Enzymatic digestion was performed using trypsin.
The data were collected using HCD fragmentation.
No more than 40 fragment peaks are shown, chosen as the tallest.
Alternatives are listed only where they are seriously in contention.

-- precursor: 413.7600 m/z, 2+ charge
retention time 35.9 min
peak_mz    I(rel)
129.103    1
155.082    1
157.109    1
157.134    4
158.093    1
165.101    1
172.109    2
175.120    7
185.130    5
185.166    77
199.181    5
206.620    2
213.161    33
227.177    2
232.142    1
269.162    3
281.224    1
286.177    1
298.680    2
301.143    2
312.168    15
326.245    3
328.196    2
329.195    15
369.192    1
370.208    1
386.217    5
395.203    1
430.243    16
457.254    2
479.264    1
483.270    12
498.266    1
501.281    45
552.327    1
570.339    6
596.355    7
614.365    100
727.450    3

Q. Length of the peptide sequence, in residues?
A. A total of 8 residues.

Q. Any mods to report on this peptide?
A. No.

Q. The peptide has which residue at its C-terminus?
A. R, that is, arginine.

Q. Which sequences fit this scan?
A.
- VIIATPGR	90%

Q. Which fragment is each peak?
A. 614.365 -> y6 | 185.166 -> a2 | 501.281 -> y5 | 213.161 -> b2 | 430.243 -> y4 | 329.195 -> y3 | 312.168 -> y3-NH3 | 483.270 -> y5-H2O | 596.355 -> y6-H2O | 175.120 -> y1 | 185.130 -> int. IA | 199.181 -> int. II-CO | 157.134 -> int. IA-CO | 727.450 -> y7 | 326.245 -> b3 | 206.620 -> y4-H2O(2+) | 298.680 -> y6-H2O(2+) | 227.177 -> int. II | 232.142 -> y2 | 155.082 -> int. PG | 158.093 -> y1-NH3 | 286.177 -> int. IAT | 157.109 -> y1-H2O

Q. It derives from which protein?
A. Probable ATP-dependent RNA helicase DDX59 (DDX59, Q5T1V6), residues 325 to 332.

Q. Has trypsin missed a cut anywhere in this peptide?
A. None were missed.

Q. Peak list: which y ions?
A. y1, y2, y3, y4, y5, y6 and y7.

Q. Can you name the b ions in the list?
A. b2 and b3.